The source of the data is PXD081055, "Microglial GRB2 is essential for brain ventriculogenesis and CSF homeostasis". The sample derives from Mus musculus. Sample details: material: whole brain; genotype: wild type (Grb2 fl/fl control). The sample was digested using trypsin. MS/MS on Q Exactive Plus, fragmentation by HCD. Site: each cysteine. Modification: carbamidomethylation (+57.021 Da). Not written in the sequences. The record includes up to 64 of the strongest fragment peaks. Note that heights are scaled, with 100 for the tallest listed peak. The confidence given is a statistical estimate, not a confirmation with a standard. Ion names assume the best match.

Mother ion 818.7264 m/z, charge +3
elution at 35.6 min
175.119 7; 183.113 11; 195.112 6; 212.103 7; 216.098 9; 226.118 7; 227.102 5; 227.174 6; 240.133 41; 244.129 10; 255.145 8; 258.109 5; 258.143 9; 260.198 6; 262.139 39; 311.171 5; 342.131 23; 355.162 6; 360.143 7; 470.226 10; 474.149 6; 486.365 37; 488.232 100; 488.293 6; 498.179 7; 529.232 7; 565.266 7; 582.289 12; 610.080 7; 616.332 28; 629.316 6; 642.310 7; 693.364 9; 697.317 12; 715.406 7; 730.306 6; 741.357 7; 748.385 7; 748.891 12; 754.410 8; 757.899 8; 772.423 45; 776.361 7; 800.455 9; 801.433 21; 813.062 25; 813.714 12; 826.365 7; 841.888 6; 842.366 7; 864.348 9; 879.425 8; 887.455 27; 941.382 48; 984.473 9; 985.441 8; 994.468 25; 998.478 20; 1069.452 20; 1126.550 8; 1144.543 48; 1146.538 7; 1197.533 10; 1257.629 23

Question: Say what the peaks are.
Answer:
y2 +DK: 262.139
y4 +PE: 488.232
y5 +K: 616.332
y6 +V: 715.406
y7 +G: 772.423
y8 +D: 887.455
y10 +EQ: 1144.543
y11 +I: 1257.629
y11 2+: 629.316
y12 2+ +K: 693.364
y15 2+ +EDQ: 879.425
b5: 582.289
b6 +D: 697.317
b7 +E: 826.365
b8 +D: 941.382
b9 +Q: 1069.452
b10 +K: 1197.533
b14 2+: 841.888
y2-H2O: 244.129
y4-H2O: 470.226
y7-H2O: 754.410
y9-NH3: 998.478
y10-H2O: 1126.550
y13-H2O 2+: 748.385
y13-NH3 2+: 748.891
y17-NH3 2+: 985.441
b5-NH3: 565.266
a2: 183.113
p-NH3 3+: 813.062
internal PE: 227.102
internal EK-H2O: 240.133
internal EQ: 258.109
internal EK: 258.143
internal PED: 342.131
internal NDED: 474.149

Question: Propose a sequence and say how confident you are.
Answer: (pyro)-QVEKNDEDQKIEQDGVKPEDK [near certain, 99%]

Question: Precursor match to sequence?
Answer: Using the theoretical m/z of 818.7259, one obtains an error of +0.6 ppm.

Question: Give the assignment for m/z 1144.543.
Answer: That's y10 at m/z 1144.543, in other words the last 10 residues (EQDGVKPEDK), charge 1+.

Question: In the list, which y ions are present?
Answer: y2, y4, y5, y6, y7, y8, y10, y11, y12 and y15.

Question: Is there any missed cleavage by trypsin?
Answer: 2 missed: after K4 and K10.